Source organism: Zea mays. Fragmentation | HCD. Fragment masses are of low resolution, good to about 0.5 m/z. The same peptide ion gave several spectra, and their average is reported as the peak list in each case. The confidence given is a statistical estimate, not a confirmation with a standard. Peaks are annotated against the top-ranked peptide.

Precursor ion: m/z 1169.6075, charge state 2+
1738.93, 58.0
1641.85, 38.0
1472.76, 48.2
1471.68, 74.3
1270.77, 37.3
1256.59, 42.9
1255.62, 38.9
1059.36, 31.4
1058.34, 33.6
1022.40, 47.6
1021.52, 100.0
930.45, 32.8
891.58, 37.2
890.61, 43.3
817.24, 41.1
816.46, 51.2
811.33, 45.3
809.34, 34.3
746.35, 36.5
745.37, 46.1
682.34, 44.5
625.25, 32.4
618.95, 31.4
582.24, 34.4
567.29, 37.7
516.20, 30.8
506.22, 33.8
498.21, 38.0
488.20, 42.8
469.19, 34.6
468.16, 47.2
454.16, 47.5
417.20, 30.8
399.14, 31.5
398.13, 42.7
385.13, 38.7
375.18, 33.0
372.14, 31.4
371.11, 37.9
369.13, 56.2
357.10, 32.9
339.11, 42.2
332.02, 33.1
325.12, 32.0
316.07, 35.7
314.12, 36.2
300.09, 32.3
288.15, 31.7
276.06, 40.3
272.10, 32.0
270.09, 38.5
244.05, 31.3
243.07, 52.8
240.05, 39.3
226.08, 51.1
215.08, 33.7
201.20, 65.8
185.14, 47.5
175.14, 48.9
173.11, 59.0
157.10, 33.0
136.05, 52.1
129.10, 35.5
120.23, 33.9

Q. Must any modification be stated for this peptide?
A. Negative.

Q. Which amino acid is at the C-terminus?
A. Arginine, i.e. R.

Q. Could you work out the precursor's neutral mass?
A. 2337.200 Da, i.e. (m/z − 1.00728) × 2.

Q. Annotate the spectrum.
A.
  175.14 y1
  276.06 y2
  375.18 y3
  488.20 y4
  625.25 y5
  682.34 y6
  811.33 y7
  1021.52 y9
  1255.62 y11
  1471.68 y13
  1641.85 y15
  201.20 b2
  300.09 b3
  157.10 y1-18
  369.13 b4-18
  516.20 b5-18
  173.11 a2
  272.10 a3
  120.23 imm F
  136.05 imm Y
  1022.40 y9 isotope
  1472.76 y13 isotope

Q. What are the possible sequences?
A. SIVSFYGITDSFPLEGHLVTR - 99%

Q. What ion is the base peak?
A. The signal at m/z 1021.52 corresponds to y9, namely the last 9 residues (PLEGHLVTR), charge 1+.

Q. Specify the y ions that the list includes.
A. y1, y2, y3, y4, y5, y6, y7, y9, y11, y13 and y15.

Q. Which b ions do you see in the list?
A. b2 and b3.

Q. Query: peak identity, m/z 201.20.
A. mz=201.20; ion=b2; description=the first 2 residues (SI), charge 1+